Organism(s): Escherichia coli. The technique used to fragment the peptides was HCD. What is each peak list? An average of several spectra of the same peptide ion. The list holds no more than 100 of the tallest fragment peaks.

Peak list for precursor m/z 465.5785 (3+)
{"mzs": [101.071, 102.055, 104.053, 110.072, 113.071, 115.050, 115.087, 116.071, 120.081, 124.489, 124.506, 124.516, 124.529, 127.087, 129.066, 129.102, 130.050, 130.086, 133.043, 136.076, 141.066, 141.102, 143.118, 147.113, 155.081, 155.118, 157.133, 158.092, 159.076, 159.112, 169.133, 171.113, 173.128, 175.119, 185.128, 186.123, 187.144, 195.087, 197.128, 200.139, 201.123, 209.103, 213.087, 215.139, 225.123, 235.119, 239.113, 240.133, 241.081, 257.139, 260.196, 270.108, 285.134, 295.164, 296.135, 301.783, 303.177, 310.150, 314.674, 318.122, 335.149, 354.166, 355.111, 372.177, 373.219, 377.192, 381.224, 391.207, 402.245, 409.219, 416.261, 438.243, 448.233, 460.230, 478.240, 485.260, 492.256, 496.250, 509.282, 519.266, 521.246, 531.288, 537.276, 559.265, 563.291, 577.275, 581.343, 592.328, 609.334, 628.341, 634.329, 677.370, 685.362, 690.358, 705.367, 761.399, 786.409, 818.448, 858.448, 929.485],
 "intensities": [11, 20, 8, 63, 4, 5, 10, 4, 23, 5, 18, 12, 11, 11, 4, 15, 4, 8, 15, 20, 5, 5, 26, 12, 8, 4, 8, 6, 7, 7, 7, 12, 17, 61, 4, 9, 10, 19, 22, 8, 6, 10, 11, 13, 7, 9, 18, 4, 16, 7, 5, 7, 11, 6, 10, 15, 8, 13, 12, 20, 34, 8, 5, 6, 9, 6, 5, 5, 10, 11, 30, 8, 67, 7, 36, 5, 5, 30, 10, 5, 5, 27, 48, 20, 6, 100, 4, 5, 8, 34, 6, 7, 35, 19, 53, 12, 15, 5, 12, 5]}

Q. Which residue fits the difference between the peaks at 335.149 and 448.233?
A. The spacing comes out at 113.084. That corresponds to leucine or isoleucine (L/I), residue mass 113.084.

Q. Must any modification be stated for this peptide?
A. Yes, as follows: carbamidomethylation on C12.

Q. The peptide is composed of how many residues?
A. 13 amino acid residues.

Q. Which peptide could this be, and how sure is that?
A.
1) GGITHAPAIELC[Carbamidomethyl]R [99%]

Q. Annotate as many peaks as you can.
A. y4 (577.275) | y3 (448.233) | immonium H (110.072) | y1 (175.119) | b8 (705.367) | b6 (537.276) | y2 (335.149) | y4-18 (559.265) | immonium E (102.055) | y2-17 (318.122) | y5 (690.358) | immonium C(cam) (133.043) | internal THA (310.150) | y7 (858.448) | y6 (761.399) | internal GITH (409.219) | a6 (509.282) | a3 (200.139) | a8 (677.370) | y1-17 (158.092) | b7 (634.329) | internal HAPA (377.192) | y8 (929.485) | b9 (818.448) | b6-18 (519.266) | b2 (115.050) | internal APA (240.133)

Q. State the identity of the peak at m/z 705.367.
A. Identity of m/z 705.367: b8 - the first 8 residues (GGITHAPA), charge 1+.